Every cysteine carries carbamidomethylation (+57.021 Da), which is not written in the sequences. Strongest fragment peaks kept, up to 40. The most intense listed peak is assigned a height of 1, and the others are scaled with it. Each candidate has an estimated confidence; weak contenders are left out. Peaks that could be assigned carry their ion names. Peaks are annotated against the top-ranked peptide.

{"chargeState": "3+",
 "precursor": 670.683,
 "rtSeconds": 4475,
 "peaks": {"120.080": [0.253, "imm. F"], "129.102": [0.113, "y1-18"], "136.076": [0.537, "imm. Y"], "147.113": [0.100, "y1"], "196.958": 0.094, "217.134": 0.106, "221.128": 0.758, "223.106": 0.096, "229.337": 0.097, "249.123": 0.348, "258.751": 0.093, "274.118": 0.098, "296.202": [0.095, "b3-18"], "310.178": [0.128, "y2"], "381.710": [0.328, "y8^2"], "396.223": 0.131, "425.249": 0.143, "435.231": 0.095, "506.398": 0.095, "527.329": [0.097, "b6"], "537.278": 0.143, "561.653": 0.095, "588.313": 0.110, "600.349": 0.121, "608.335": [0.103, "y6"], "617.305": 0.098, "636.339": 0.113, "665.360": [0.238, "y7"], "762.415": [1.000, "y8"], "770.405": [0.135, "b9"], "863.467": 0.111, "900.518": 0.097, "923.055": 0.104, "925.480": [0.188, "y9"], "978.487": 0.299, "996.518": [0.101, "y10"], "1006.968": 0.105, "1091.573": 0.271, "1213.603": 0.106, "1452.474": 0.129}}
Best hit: LSLAAAAGDPFAYPGAGGLYK
ID confidence: probable, 90%
Runners-up: -
Elemental formula: C94H140N22O27
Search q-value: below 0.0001
Species: Mus musculus
Order not shown by the fragments: L1-A6, A7-D9, P10-F11, A16-L19

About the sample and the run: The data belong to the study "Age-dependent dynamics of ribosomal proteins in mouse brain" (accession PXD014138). Material from Mus musculus was analysed. The peptides come from proteins digested with trypsin. Data acquired on Orbitrap Fusion.